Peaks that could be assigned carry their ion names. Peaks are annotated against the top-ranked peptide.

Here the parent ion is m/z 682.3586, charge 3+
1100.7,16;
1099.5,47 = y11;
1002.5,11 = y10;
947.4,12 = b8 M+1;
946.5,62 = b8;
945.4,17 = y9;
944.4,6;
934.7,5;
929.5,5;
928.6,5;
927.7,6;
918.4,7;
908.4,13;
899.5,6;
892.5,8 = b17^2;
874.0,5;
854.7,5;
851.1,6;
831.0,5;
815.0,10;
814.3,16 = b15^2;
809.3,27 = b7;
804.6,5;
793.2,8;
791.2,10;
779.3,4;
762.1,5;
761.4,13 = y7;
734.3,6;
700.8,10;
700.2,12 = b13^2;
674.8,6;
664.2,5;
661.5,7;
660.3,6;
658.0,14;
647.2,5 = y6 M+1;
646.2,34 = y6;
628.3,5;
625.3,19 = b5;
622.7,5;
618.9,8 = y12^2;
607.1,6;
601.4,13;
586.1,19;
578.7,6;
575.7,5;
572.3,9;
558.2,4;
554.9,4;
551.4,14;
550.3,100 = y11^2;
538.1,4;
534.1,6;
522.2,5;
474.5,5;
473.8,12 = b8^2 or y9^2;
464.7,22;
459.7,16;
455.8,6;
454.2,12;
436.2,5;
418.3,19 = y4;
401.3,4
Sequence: (+229.16)-PGPGSPSHPGALDLDGVSR
Assignment confidence: confident
Modified residues: a TMT 6/10/11-plex tag on the N-terminus | Chemical formula: C85[13C]4H142N25[15N]O29 | Precursor mass error: -0.0 ppm | Intensity explained: 54% | Backbone bonds with an ion: 9 of 18 | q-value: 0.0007 | Protein match: SH3 and PX domain-containing protein 2B (SH3PXD2B, A1X283) | Protein positions: 287-305 | Protein's organism: Homo sapiens | Neutral mass: 2044.054 Da

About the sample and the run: organism=Homo sapiens. Proteins were proteolysed with trypsin. The spectra were recorded with CID fragmentation. Fragment m/z values are accurate only to about 0.5.